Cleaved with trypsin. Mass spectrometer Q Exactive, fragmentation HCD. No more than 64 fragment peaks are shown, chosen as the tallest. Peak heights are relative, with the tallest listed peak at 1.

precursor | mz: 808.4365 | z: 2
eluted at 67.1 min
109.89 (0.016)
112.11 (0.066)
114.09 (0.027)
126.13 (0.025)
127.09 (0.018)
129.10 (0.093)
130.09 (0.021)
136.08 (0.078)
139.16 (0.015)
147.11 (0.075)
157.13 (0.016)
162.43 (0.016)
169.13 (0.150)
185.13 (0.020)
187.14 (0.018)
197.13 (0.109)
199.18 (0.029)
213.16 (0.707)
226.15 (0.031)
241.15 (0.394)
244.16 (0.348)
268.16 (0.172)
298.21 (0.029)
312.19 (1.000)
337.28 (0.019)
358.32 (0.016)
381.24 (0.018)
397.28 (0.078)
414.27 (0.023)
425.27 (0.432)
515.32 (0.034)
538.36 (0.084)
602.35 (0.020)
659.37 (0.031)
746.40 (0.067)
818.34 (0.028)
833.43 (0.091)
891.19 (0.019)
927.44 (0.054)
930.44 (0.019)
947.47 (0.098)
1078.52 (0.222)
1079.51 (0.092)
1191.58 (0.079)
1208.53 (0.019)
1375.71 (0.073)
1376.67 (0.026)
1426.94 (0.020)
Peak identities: 147.11 = y1 +K | 244.16 = y2 +P | 414.27 = y4 +GL | 515.32 = y5 +T | 602.35 = y6 +S | 659.37 = y7 +G | 746.40 = y8 +S | 833.43 = y9 +S | 947.47 = y10 +N | 1078.52 = y11 +M | 1191.58 = y12 +I | 1375.71 = y14 +AL | 241.15 = b2 +(+26.02)-TI | 312.19 = b3 +A | 425.27 = b4 +L | 538.36 = b5 +I | 129.10 = y1-H2O | 130.09 = y1-NH3 | 226.15 = y2-H2O | 930.44 = y10-NH3 | 213.16 = a2 | 397.28 = a4 | 157.13 = internal-IA-CO | 185.13 = internal-IA | 268.16 = internal-GLP | 298.21 = internal-IAL
Call: (+26.02)-TIALIMNSSGSTGLPK, probability 0.90
Theoretical neutral mass: 1614.8651 Da; Precursor mass error: -4.1 ppm; Share of listed intensity explained: 83%; Bonds covered: 13 of 15; Measured neutral mass: 1614.858 Da; Order taken from the database: T1-I2, G13-L14